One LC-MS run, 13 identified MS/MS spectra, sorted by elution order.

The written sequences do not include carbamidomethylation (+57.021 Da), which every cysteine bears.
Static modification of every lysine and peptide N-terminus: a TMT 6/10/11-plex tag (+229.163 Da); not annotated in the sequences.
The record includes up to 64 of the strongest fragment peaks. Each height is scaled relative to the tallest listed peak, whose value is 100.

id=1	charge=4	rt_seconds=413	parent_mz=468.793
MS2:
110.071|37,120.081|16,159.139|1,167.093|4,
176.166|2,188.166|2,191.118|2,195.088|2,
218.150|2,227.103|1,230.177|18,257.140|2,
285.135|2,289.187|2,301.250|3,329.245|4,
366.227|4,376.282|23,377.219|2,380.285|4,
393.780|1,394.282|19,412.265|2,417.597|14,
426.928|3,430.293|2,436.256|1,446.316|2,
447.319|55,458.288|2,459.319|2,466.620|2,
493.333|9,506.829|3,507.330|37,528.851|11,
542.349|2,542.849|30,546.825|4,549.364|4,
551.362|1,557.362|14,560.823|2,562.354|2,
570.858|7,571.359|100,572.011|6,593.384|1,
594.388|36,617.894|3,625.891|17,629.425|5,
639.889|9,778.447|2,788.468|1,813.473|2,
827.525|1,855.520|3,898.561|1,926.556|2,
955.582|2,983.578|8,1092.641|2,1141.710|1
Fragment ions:
376.282,y1
447.319,y2
594.388,y3
366.227,y4^2+
788.468,y5
329.245,b1
430.293,b2
394.282,b3^2+
507.330,b5^2+
542.849,b6^2+
1141.710,b7
571.359,b7^2+
639.889,b8^2+
426.928,b8^3+
289.187,y3-NH3^2+
562.354,b7-H2O^2+
301.250,a1
459.319,internal TK
110.071,imm. H
120.081,imm. F
Peptide call: VTKPEAGHFAK
Match confidence: 0.99
Other possibilities: nothing close
Modifications: only the fixed ones | Formula: C78[13C]12H145N18[15N]3O21 | Species: Escherichia coli

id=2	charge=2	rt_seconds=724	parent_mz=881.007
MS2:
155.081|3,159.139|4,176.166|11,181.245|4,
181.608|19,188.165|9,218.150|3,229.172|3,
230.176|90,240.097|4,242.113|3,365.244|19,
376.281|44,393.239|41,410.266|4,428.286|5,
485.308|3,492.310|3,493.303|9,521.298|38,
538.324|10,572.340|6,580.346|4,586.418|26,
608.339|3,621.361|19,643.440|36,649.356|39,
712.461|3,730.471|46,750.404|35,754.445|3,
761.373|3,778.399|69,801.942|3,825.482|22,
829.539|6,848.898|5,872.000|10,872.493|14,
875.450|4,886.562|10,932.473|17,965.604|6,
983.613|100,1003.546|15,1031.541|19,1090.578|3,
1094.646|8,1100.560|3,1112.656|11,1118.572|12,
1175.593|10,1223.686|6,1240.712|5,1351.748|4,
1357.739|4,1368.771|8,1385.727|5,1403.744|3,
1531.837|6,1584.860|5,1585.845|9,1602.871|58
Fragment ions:
376.281,y1
586.418,y3
643.440,y4
730.471,y5
829.539,y6
886.562,y7
983.613,y8
492.310,y8^2+
1112.656,y9
1240.712,y10
1368.771,y11
393.239,b1
521.298,b2
649.356,b3
778.399,b4
875.450,b5
932.473,b6
1031.541,b7
1118.572,b8
1175.593,b9
1385.727,b11
712.461,y5-H2O
965.604,y8-H2O
1094.646,y9-H2O
1223.686,y10-NH3
1351.748,y11-NH3
761.373,b4-NH3
1100.560,b8-H2O
365.244,a1
493.303,a2
621.361,a3
750.404,a4
1003.546,a7
1090.578,a8
1357.739,a11
872.000,parent-H2O^2+
872.493,parent-NH3^2+
155.081,internal PG
242.113,internal SGP
Peptide call: YQQEPGVSGPLK
Match confidence: 0.99
Other possibilities: nothing close
Modifications: only the fixed ones | Formula: C74[13C]8H131N17[15N]2O23 | Species: Escherichia coli

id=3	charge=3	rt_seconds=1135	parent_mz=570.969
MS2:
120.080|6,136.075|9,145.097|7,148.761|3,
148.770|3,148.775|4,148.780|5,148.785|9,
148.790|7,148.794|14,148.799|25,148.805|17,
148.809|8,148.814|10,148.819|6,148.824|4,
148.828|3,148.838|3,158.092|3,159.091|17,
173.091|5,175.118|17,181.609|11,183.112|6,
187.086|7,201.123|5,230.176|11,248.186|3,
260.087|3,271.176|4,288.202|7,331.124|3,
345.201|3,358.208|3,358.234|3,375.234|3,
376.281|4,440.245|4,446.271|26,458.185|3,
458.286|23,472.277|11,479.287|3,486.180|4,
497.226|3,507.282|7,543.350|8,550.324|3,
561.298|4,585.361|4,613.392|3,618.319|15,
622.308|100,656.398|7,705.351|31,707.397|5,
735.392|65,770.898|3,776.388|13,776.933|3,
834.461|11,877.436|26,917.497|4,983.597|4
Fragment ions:
175.118,y1
288.202,y2
375.234,y3
446.271,y4
561.298,y5
618.319,y6
705.351,y7
776.388,y8
877.436,y9
622.308,b4
735.392,b5
834.461,b6
158.092,y1-NH3
271.176,y2-NH3
358.208,y3-NH3
917.497,b7-H2O
145.097,internal TA-CO
173.091,internal TA
183.112,internal VT-H2O
201.123,internal VT
260.087,internal SGD
331.124,internal ASGD
136.075,imm. Y
Peptide call: GGYDLVTASGDASLR
Match confidence: 0.99
Other possibilities: nothing close
Modifications: only the fixed ones | Formula: C70[13C]4H120N19[15N]O26 | Species: Escherichia coli

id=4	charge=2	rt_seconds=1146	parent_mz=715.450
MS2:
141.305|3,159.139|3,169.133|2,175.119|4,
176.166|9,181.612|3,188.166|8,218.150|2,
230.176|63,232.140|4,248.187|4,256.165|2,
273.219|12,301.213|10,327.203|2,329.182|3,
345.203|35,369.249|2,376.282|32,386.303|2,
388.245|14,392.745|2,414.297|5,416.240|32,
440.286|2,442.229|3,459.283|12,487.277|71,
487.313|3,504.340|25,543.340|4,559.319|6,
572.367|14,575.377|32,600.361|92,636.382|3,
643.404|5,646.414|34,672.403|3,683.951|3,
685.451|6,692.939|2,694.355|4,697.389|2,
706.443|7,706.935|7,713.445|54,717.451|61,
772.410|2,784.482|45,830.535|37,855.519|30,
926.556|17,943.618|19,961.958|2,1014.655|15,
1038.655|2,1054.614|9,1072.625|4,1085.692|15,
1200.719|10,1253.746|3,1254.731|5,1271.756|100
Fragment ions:
376.282,y1
504.340,y2
575.377,y3
646.414,y4
717.451,y5
830.535,y6
943.618,y7
1014.655,y8
1085.692,y9
345.203,b1
416.240,b2
487.277,b3
600.361,b4
713.445,b5
784.482,b6
855.519,b7
926.556,b8
1054.614,b9
487.313,y2-NH3
388.245,a2
459.283,a3
572.367,a4
685.451,a5
706.443,parent-H2O^2+
706.935,parent-NH3^2+
256.165,internal AAL
327.203,internal IAAA
369.249,internal AALI
Peptide call: DAALIAAAQK
Match confidence: 0.99
Other possibilities: nothing close
Modifications: only the fixed ones | Formula: C58[13C]8H114N14[15N]2O18 | Species: Escherichia coli

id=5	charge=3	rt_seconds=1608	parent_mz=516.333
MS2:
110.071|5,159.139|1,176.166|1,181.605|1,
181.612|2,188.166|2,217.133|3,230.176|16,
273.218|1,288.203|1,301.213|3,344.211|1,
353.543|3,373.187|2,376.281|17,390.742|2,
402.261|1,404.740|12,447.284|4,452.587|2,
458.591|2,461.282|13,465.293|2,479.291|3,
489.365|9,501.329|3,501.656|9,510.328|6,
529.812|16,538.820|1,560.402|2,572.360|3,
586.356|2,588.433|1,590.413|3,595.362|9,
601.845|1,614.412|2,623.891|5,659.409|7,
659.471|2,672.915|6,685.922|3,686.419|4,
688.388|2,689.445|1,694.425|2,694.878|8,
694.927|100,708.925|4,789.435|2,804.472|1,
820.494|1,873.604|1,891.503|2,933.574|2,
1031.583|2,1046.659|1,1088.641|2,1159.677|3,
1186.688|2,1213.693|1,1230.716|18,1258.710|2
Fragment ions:
376.281,y1
489.365,y2
933.574,y6
1046.659,y7
623.891,y9^2+
301.213,b1
501.329,b3
614.412,b4
273.218,a1
510.328,parent-H2O^3+
Peptide call: ASILTLTELK
Match confidence: 0.90
Other possibilities: nothing close
Modifications: only the fixed ones | Formula: C65[13C]8H129N13[15N]2O20 | Species: Escherichia coli

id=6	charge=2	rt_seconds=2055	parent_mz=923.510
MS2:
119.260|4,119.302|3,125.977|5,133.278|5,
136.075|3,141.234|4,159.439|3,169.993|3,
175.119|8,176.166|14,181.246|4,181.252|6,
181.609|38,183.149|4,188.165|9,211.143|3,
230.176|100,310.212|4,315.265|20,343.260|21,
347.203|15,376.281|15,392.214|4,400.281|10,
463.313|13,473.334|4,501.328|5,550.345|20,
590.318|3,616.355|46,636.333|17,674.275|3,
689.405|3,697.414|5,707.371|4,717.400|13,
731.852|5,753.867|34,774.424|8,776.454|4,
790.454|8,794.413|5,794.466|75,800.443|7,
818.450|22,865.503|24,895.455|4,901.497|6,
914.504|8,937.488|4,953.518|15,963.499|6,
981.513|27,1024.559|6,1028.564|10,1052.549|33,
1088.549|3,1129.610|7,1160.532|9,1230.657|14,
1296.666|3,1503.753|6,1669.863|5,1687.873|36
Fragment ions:
376.281,y1
463.313,y2
550.345,y3
697.414,y4
794.466,y5
865.503,y6
1028.564,y7
1129.610,y8
1230.657,y9
1503.753,y12
343.260,b1
400.281,b2
501.328,b3
616.355,b4
717.400,b5
818.450,b6
981.513,b7
1052.549,b8
1296.666,b10
776.454,y5-H2O
800.443,b6-H2O
963.499,b7-H2O
315.265,a1
473.334,a3
689.405,a5
790.454,a6
953.518,a7
1024.559,a8
914.504,parent-H2O^2+
136.075,imm. Y
Peptide call: IGTDTTYAPFSSK
Match confidence: 0.99
Other possibilities: nothing close
Modifications: only the fixed ones | Formula: C78[13C]8H134N16[15N]2O26 | Species: Escherichia coli

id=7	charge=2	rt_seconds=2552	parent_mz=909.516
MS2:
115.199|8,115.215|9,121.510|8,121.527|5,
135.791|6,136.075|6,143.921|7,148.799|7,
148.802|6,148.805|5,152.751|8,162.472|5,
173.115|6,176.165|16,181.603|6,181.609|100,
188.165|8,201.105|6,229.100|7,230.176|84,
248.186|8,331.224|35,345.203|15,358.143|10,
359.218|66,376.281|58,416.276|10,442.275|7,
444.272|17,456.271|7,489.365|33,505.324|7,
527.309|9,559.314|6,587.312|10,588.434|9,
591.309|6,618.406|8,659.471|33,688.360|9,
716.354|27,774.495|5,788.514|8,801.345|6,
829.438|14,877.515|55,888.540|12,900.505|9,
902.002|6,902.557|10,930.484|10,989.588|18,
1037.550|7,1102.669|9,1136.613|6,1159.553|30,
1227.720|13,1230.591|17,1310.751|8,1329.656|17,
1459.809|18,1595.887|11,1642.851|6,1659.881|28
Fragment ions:
376.281,y1
505.324,y2
618.406,y3
788.514,y5
902.557,y6
1227.720,y9
345.203,b1
444.272,b2
591.309,b3
688.360,b4
527.309,b3-CH4SO
416.276,a2
877.515,parent-CH4SO^2+
900.505,parent-H2O^2+
Peptide call: DVM(+15.99)PEVNAVLEK
Match confidence: 0.99
Other possibilities: nothing close
Modifications: oxidation on M3 | Formula: C74[13C]8H138N16[15N]2O25S | Species: Escherichia coli

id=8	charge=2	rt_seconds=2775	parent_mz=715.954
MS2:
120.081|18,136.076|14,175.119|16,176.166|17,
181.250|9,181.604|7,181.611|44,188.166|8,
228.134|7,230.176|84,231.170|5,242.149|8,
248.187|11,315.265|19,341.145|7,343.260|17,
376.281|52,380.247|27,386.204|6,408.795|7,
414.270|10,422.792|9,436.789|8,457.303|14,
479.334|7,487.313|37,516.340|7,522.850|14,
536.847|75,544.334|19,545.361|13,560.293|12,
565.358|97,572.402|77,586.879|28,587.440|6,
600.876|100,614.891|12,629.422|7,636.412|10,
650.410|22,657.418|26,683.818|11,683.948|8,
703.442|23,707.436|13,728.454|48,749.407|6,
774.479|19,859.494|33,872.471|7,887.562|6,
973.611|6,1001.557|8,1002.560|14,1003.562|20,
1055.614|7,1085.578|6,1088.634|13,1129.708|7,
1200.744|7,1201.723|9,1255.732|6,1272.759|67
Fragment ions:
376.281,y1
572.402,y3
703.442,y4
774.479,y5
887.562,y6
1088.634,y8
343.260,b1
457.303,b2
544.334,b3
657.418,b4
728.454,b5
859.494,b6
1055.614,b8
315.265,a1
516.340,a3
629.422,a4
707.436,parent-NH3^2+
386.204,internal NSLA
Peptide call: INSLAMPVK
Match confidence: 0.99
Other possibilities: nothing close
Modifications: only the fixed ones | Formula: C59[13C]8H117N13[15N]2O16S | Species: Escherichia coli

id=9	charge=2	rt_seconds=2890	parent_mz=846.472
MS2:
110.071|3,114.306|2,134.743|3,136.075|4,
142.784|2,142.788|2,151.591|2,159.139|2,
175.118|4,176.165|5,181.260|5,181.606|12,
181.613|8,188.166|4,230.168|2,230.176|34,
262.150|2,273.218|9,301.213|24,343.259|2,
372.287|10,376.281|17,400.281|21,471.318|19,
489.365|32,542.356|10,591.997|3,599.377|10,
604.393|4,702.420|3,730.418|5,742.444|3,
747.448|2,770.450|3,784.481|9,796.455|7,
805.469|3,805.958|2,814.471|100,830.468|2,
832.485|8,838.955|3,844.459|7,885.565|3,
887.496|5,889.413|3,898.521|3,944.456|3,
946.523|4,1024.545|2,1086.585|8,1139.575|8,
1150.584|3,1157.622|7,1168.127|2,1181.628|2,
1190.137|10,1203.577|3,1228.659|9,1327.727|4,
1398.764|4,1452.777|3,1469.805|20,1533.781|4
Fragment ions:
376.281,y1
489.365,y2
604.393,y3
1150.584,y8
301.213,b1
400.281,b2
471.318,b3
542.356,b4
599.377,b5
730.418,b6
844.459,b7
1203.577,b10
784.481,y5-CH4SO
830.468,y5-H2O
273.218,a1
372.287,a2
702.420,a6
814.471,parent-CH4SO^2+
Peptide call: AVAAGMNPM(+15.99)DLK
Match confidence: 0.90
Other possibilities: AVAAGM(+15.99)NPMDLK [0.10]
Too few site-determining ions to place the modification firmly.
Modifications: oxidation on M9 | Formula: C67[13C]8H128N16[15N]2O21S2 | Species: Escherichia coli

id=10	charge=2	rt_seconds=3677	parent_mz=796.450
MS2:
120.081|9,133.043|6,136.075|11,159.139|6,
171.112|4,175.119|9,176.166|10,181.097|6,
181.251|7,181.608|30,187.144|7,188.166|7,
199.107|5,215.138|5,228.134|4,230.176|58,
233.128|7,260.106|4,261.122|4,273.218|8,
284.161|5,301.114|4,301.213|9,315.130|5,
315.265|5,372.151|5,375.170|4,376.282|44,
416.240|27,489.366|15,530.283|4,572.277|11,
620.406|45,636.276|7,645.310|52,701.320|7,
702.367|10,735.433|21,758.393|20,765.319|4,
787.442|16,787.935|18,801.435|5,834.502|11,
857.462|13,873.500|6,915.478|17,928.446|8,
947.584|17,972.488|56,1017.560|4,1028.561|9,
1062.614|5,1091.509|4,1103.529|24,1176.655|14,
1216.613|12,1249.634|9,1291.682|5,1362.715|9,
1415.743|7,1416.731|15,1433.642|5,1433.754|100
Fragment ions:
376.282,y1
489.366,y2
620.406,y3
735.433,y4
834.502,y5
947.584,y6
1062.614,y7
1176.655,y8
1291.682,y9
301.213,b1
416.240,b2
530.283,b3
645.310,b4
758.393,b5
857.462,b6
972.488,b7
1103.529,b8
1216.613,b9
273.218,a1
787.442,parent-H2O^2+
787.935,parent-NH3^2+
Peptide call: ADNDLVDMIK
Match confidence: 0.99
Other possibilities: nothing close
Modifications: only the fixed ones | Formula: C63[13C]8H120N14[15N]2O22S | Species: Escherichia coli

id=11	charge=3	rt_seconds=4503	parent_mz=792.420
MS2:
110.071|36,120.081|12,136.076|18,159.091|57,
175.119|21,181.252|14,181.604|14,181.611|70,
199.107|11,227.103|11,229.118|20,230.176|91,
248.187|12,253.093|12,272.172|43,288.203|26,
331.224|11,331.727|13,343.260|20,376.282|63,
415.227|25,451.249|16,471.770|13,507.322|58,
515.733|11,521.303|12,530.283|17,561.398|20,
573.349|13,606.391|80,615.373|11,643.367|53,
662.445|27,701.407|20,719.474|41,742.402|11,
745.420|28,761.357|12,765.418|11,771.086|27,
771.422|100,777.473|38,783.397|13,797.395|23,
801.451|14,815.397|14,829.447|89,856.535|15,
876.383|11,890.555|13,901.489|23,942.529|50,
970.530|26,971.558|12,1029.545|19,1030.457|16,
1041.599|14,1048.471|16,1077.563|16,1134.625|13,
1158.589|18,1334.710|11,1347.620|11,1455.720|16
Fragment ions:
376.282,y1
507.322,y2
606.391,y3
719.474,y4
856.535,y5
971.558,y6
343.260,b1
573.349,b3
701.407,b4
901.489,b6
1029.545,b7
1158.589,b8
1455.720,b11-CH4SO
771.086,parent-CH4SO^3+
110.071,imm. H
Peptide call: ITEQEAQEM(+15.99)VDHLVMK
Match confidence: 0.99
Other possibilities: nothing close
Modifications: oxidation on M9 | Formula: C96[13C]8H173N23[15N]2O33S2 | Species: Escherichia coli

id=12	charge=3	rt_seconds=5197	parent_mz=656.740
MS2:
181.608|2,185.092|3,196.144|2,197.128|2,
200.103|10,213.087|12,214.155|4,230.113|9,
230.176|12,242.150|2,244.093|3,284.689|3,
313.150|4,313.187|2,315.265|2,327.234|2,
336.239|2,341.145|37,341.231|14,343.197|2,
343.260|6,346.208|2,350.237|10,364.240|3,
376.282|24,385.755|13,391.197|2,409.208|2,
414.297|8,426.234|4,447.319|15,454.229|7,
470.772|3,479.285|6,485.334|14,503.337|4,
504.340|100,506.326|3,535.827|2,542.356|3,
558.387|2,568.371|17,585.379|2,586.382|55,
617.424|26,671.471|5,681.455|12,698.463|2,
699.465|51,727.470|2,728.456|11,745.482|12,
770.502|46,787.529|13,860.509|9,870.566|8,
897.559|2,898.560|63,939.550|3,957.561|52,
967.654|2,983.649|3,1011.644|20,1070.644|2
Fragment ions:
376.282,y1
447.319,y2
504.340,y3
617.424,y4
745.482,y5
860.509,y6
957.561,y7
479.285,y7^2+
1070.644,y8
535.827,y8^2+
343.260,b1
414.297,b2
485.334,b3
586.382,b4
699.465,b5
770.502,b6
898.560,b7
1011.644,b8
728.456,y5-NH3
939.550,y7-H2O
470.772,y7-NH3^2+
568.371,b4-H2O
681.455,b5-H2O
315.265,a1
558.387,a4
671.471,a5
870.566,a7
983.649,a8
185.092,internal PD-CO
200.103,internal AQ
213.087,internal PD
214.155,internal QL-CO
242.150,internal QL
244.093,internal DQ
313.187,internal IAQ
341.145,internal PDQ
454.229,internal QLPD
Peptide call: LAATIAQLPDQIGAK
Match confidence: 0.99
Other possibilities: nothing close
Modifications: only the fixed ones | Formula: C83[13C]8H156N20[15N]2O25 | Species: Escherichia coli

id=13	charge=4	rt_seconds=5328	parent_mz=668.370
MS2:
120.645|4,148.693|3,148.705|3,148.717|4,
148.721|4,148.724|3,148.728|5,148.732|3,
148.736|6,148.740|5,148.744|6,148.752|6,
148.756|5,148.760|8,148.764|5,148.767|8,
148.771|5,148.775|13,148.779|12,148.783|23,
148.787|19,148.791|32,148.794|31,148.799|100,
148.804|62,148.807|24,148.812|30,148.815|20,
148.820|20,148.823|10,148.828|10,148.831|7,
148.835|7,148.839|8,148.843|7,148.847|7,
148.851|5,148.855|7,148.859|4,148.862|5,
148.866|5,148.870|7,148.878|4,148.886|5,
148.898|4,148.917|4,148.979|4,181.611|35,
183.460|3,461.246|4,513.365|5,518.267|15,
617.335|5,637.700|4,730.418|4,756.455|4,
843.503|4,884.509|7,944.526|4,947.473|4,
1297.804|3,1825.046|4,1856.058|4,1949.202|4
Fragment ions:
461.246,y4
518.267,y5
617.335,y6
730.418,y7
843.503,y8
513.365,b3
756.455,b5
884.509,b7
Peptide call: VALQDAGLSVSDIDDVILVGGQTR
Match confidence: 0.90
Other possibilities: nothing close
Modifications: only the fixed ones | Formula: C112[13C]4H197N30[15N]O40 | Species: Escherichia coli

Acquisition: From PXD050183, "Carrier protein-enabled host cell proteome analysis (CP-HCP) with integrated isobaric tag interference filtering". Material from Escherichia coli was analysed. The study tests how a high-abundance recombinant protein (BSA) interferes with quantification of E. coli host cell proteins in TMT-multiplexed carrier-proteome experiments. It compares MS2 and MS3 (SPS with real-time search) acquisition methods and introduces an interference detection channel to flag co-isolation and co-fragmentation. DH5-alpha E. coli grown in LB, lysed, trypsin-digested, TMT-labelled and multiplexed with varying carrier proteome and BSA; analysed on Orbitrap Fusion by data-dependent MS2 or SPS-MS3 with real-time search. Recorded for this sample: strain: DH5-alpha; material: cell lysate digest; medium: LB broth. The peptides result from digestion with trypsin. Peptides were fragmented with HCD and the spectra were recorded on Orbitrap Fusion.